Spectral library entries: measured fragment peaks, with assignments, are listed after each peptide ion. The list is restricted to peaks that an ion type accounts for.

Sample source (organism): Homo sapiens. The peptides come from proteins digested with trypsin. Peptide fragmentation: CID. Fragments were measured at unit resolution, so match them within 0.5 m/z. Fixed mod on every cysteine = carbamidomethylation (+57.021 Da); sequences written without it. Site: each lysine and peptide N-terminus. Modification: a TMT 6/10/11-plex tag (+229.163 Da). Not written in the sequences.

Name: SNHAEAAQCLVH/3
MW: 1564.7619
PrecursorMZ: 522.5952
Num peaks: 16
156.00 20 y1
255.19 12 y2
284.89 87 b3++
320.48 69 b4++
385.13 100 b5++
414.26 45 b2-NH3
420.51 86 b6++
431.29 39 b2
432.30 15 b2 isotope
456.00 47 b7++
568.18 30 b3 or y10++
600.19 47 b9++
656.69 92 b10++
706.14 86 b11++
727.20 23 y6
798.25 18 y7
Probability: 99%

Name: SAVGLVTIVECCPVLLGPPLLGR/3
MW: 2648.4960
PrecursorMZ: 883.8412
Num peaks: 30
485.74 3 b8++
487.33 3 b3
535.64 10 b9++
566.49 3 y11++
600.15 9 b10++
652.35 43 y6
653.36 18 y6 isotope
657.38 4 b5
658.35 2 b5 isotope
680.28 2 b11++
709.37 81 y7
710.31 37 y7 isotope
726.87 3 y13++
756.40 10 b6
757.46 5 b6 isotope
759.94 4 b12++
822.42 20 y8
823.45 13 y8 isotope
840.53 4 y15++
858.24 48 b14++
914.91 57 b15++
935.48 16 y9
952.55 3 b8-H2O
971.33 100 b16++
1000.04 30 b17++
1069.55 13 b9
1198.62 5 b10
1291.71 1 y12
1358.78 3 b11
1518.82 6 b12
Probability: 99%

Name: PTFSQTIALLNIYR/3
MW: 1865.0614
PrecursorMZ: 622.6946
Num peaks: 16
338.25 54 y2
433.19 7 y3-H2O
451.05 15 y3
493.62 50 b7-H2O++
502.73 19 b7++
538.17 69 b8++
565.15 100 y4
594.64 31 b9++
651.61 47 b10++
678.26 45 y5
708.54 14 b11++
765.16 68 b12++
791.27 35 y6
792.19 20 y6 isotope
846.40 13 b13++
862.39 53 y7
Probability: 99%